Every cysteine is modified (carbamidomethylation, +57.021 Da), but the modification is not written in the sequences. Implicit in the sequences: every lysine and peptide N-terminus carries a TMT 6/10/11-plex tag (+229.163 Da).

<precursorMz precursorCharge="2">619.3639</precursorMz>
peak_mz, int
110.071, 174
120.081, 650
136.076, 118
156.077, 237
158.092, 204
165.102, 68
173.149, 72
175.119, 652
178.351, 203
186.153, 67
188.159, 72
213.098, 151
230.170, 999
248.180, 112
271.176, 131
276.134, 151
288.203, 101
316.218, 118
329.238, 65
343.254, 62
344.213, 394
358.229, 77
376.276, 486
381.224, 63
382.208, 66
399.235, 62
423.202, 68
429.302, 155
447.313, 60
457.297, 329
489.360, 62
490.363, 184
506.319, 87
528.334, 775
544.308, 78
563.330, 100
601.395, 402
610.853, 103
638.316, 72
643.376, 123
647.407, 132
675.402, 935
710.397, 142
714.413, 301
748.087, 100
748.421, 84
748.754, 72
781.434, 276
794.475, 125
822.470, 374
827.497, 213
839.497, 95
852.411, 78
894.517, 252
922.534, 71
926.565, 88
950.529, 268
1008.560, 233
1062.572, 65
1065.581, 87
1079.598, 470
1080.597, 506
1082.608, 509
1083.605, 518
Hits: {"NLAFFQLR": "99%"}
Mods: only the fixed ones
Explained intensity: 53%
Backbone bonds with an ion: 7 of 7
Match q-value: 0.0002
Neutral mass: 1236.713 Da
Stretches of unproven order: none
What each peak is: 120.081 immonium F, 158.092 y1-NH3, 175.119 y1, 230.170 intact tag, 271.176 y2-NH3, 276.134 internal FQ, 288.203 y2, 316.218 a1, 344.213 b1, 399.235 y3-NH3, 423.202 internal FFQ, 429.302 a2, 457.297 b2, 528.334 b3, 563.330 y4, 610.853 p-NH3(2+), 647.407 a4, 675.402 b4, 710.397 y5, 781.434 y6, 794.475 a5, 822.470 b5, 894.517 y7, 922.534 a6, 950.529 b6

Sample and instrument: Species listed for the study: Homo sapiens and Mus musculus. The study profiles proteome, phosphoproteome and enriched kinome of estrogen receptor-positive breast cancer patient-derived xenograft tumors, including ESR1 fusion-driven models, to find kinase reprogramming that could be targeted. Tumors were compared in multiplexed TMT experiments with deep fractionation and by targeted kinobead assays. Sample conditions: material: patient-derived xenograft tumor; clinical group: ER-positive breast cancer; fraction: 04. For digestion, trypsin was used. Note that the data were acquired on LTQ Orbitrap with HCD fragmentation.